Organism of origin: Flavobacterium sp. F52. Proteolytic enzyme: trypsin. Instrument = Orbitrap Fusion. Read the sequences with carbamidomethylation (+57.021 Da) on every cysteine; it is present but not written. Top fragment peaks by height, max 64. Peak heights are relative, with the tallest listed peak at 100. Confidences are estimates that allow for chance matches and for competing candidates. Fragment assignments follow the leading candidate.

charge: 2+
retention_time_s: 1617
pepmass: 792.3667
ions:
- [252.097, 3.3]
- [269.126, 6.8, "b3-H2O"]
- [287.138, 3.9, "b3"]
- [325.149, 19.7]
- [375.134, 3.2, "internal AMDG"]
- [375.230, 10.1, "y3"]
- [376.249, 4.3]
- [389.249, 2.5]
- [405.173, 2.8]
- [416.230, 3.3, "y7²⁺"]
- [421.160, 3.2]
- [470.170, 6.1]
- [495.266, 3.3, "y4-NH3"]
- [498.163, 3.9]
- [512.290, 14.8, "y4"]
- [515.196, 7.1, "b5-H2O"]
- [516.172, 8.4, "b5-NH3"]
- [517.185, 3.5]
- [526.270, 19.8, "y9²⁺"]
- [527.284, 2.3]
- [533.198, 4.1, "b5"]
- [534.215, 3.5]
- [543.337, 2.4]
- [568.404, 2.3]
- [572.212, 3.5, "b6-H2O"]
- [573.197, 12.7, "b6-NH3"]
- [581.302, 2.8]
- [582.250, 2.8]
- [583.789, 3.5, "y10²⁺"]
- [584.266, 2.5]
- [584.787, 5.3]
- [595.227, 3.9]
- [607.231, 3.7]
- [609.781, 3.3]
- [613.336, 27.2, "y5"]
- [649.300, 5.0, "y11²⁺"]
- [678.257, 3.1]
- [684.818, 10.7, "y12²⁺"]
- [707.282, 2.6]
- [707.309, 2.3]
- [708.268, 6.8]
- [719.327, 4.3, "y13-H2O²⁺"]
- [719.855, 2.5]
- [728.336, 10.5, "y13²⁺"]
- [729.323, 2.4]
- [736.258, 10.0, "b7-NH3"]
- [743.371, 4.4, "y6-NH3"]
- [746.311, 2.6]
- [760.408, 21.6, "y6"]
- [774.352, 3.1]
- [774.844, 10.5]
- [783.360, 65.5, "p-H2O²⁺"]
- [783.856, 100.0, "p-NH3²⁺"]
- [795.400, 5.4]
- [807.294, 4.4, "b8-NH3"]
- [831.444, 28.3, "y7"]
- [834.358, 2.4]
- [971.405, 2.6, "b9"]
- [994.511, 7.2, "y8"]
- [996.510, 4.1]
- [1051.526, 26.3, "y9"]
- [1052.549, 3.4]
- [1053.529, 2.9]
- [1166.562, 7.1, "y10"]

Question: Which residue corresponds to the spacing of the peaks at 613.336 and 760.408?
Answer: Subtraction gives 147.072, which matches the residue mass of phenylalanine (F) (147.068).

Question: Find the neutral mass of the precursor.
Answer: In daltons, 1582.719, from (m/z − 1.00728) × 2.

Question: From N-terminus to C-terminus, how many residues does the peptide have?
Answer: The peptide has 14 residues.

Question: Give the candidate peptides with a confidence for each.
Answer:
  QSAMDGYAFTHSIR (99%)

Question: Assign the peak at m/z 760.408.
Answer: m/z 760.408 is assigned as y6, that is, the last 6 residues (FTHSIR), charge 1+.

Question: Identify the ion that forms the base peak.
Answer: m/z 783.856 corresponds to p-NH3²⁺, i.e. the whole peptide after loss of ammonia.

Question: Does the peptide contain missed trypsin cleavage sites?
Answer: None present.

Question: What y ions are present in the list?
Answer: y3, y4, y5, y6, y7, y8, y9, y10, y11, y12 and y13.